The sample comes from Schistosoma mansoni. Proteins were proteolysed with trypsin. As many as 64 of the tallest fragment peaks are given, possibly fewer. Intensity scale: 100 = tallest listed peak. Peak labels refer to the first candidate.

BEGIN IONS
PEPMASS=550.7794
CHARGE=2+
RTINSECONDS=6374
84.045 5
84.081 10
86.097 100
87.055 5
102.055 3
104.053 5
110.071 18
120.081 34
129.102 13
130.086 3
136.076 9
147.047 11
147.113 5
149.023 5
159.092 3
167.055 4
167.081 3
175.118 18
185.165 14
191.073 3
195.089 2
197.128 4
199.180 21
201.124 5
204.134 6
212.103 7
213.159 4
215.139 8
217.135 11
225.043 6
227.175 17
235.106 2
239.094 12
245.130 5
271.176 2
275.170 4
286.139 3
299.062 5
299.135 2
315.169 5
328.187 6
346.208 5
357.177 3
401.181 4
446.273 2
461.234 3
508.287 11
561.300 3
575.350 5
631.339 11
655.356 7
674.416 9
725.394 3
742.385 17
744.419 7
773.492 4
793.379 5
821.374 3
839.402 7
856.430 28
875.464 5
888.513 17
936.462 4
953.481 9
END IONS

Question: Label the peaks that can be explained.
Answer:
87.06 → Imm-N
120.08 → Imm-F
175.12 → y(1)+
217.14 → a(2)+
245.13 → b(2)+
299.14 → internal PNS
508.29 → y(4)+
655.36 → y(5)+
742.39 → y(6)+
839.40 → y(7)-NH3+
856.43 → y(7)+
936.46 → y(8)-NH3+
953.48 → y(8)+

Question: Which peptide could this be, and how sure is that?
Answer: FPNSFSFVR
Probability correct: 99%
Next best: nothing close
Likely co-fragmented peptide: ILMIGLDAAGK/2 at m/z 551.32, with y(1)+ 147.11, y(2)+ 204.13, b(2)+ 227.18, y(3)+ 275.17, y(4)+ 346.21, y(5)+ 461.23, y(7)+ 631.34, y(8)+ 744.42, y(9)+ 875.46